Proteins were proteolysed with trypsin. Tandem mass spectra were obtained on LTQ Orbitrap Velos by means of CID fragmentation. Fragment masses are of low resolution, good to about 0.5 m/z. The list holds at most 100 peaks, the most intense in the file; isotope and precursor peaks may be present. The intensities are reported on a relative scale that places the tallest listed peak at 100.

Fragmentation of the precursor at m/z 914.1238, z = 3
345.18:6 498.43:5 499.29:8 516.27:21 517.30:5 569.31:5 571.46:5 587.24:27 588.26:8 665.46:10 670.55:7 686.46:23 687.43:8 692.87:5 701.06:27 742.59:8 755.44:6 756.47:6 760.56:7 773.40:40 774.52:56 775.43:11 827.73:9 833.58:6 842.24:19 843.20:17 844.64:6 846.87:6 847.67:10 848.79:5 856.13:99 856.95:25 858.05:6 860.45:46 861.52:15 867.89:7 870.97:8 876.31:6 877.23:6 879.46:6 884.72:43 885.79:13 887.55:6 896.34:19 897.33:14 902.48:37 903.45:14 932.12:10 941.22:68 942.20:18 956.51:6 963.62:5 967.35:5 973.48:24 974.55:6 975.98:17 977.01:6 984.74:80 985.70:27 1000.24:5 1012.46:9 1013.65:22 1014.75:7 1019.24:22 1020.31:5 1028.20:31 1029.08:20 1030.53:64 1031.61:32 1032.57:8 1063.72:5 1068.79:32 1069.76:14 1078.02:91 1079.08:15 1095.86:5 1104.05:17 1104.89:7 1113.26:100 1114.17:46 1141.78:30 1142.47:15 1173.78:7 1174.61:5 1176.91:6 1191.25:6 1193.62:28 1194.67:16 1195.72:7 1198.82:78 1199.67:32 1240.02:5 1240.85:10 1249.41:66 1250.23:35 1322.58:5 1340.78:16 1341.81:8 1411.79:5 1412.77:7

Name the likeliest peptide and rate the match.
NIDKDHSGVYSLAFYGLSSVAGNTPK, probability 99%

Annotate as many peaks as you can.
- b21++, 1113.26
- b15++, 856.13
- y21++ or b20++, 1078.02
- b18++, 984.74
- b23++, 1198.82
- b17++, 941.22
- b24++, 1249.41
- y11+, 1030.53
- b14++, 774.52
- y9+, 860.45
- b16++, 884.72
- y8+, 773.40
- y11+ isotope, 1031.61
- b19++, 1028.20
- b22++, 1141.78
- y12+, 1193.62
- b13++, 701.06
- y6+, 587.24
- y10+, 973.48
- y7+, 686.46
- y5+, 516.27
- b21-H2O++, 1104.05
- y13+, 1340.78
- y12+ isotope, 1194.67
- y9+ isotope, 861.52
- b17-H2O++, 932.12
- b12++, 665.46
- y11-H2O+, 1012.46
- b21+++, 742.59
- y6+ isotope, 588.26
- y13+ isotope, 1341.81
- y7+ isotope, 687.43
- y5-NH3+, 499.29
- y8-NH3+, 756.47
- y3+, 345.18
- y8-H2O+, 755.44
- y10-NH3+, 956.51
- y10+ isotope, 974.55
- y14+, 1411.79
- y5+ isotope, 517.30